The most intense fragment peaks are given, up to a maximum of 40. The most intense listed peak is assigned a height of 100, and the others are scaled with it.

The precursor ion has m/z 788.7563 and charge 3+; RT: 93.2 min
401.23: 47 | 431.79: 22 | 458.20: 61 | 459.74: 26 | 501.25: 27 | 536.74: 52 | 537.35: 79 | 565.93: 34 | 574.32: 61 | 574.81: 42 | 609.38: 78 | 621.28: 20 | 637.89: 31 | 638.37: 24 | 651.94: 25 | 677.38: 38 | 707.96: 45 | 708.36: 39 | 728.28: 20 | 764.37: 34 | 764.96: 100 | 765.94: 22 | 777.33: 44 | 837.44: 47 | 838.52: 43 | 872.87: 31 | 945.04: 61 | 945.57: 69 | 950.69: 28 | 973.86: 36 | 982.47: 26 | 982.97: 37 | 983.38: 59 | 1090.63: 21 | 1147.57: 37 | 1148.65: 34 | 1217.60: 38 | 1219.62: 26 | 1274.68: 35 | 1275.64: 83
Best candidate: (tmtpro)-MAAVLAGTAGPGLLDTYGPER
How sure: good, 90%
Modifications: a TMTpro tag on the N-terminus
Formula: C98[13C]7H171N25[15N]2O32S
Monoisotopic mass: 2363.2480 Da
Mass error: -0.4 ppm
Share of listed intensity explained: 46%
Bond coverage: 9 of 20
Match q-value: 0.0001
Protein: Monooxygenase (KY5_6676, A0A291QJQ1)
Protein positions: 325-345
Taxon: Streptomyces formicae
Stretches of unproven order: M1-V4, L5-G7, T8-A9, P11-L13, D15-T16, P19-R21
Annotation:
ion	m/z
y3	401.23
y4	458.20
b7²⁺	459.74
b10²⁺	574.32
y11²⁺	609.38
y5	621.28
y12²⁺	637.89
b4	677.38
b13²⁺	707.96
b14²⁺	764.37
y7	837.44
b16²⁺	872.87
b17-H2O²⁺	945.04
b18²⁺	982.97
b9	1090.63
b10	1147.57
b10 13C	1148.65
y11	1217.60
y12	1274.68

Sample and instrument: The biological material was derived from Streptomyces formicae. Biomass from SFM agar (5 days, cellophane) lysed in SDS, chloroform/methanol precipitation, trypsin digestion in SDC, TMT16plex labelling, pooled, high-pH reversed-phase fractionation, LC-MS/MS on Orbitrap Eclipse. Digestion was done with trypsin. Data were collected with CID fragmentation on Orbitrap Eclipse. MS2 resolution: low (0.5 m/z tolerance).